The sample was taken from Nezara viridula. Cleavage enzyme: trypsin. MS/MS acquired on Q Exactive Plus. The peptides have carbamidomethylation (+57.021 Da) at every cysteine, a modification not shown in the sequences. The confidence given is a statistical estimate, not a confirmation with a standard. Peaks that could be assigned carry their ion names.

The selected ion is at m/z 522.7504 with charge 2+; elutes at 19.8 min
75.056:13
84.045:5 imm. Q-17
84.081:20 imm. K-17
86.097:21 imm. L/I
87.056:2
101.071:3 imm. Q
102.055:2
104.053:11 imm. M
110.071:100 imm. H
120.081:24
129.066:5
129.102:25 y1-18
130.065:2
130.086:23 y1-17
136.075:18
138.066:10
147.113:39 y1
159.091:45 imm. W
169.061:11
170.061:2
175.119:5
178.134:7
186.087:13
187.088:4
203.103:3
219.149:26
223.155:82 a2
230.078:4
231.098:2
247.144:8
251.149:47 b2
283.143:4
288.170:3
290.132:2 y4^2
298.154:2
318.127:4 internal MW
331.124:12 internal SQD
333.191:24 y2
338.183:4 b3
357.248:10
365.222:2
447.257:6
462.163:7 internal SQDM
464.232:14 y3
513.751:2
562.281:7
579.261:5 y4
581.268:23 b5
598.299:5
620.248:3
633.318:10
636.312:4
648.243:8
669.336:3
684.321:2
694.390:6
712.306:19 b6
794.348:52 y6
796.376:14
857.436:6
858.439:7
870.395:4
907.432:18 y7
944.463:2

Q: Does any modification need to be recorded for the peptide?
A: Modifications to report: none.

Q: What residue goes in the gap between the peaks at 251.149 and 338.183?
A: The residue matching the gap of 87.034 is serine (S), residue mass 87.032.

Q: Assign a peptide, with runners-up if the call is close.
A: HISQDMWK, probability 99%

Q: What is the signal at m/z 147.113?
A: The ion y1 accounts for m/z 147.113: the last residue (K), charge 1+.

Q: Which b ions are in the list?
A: b2, b3, b5 and b6.